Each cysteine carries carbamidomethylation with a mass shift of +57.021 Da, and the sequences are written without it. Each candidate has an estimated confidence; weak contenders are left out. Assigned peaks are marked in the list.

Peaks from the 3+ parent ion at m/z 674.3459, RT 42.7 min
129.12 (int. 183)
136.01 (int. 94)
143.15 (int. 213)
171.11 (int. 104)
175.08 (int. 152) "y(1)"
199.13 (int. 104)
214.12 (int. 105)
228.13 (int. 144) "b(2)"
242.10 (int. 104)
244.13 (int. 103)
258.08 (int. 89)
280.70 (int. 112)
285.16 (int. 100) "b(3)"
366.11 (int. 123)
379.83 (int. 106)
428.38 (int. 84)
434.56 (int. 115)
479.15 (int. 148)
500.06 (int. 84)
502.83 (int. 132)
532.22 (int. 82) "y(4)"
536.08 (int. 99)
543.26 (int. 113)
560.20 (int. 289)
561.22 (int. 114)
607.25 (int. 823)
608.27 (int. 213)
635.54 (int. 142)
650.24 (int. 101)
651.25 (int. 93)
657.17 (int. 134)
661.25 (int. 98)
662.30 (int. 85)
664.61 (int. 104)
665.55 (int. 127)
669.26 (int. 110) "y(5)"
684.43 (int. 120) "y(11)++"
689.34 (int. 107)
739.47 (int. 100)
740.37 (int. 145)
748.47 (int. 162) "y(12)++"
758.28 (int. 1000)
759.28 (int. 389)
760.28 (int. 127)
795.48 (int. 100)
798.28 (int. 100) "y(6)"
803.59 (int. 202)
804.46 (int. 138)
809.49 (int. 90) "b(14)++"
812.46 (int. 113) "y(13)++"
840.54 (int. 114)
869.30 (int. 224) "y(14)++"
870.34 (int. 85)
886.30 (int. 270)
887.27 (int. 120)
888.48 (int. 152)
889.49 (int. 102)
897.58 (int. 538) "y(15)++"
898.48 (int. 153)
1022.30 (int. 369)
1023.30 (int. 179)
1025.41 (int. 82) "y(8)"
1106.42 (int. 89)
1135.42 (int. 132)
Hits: {"VQGLQQDVQNLEHKNDR": "99%"}
Formula: C83H137N29O30
Monoisotopic mass: 2020.0086 Da
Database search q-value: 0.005
Protein match: Uncharacterized protein (A0A913XQA7)
Location: 1943-1959
Stretches of unproven order: V1-Q2, D7-Q9, N10-L11, N15-D16

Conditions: This sample is of Exaiptasia diaphana origin. Conditions of this sample: material: host tissue fraction (symbionts removed). Enzyme: trypsin. Acquisition details: instrument Orbitrap Fusion Lumos, fragmentation HCD. Fragment tolerance: 0.5 m/z.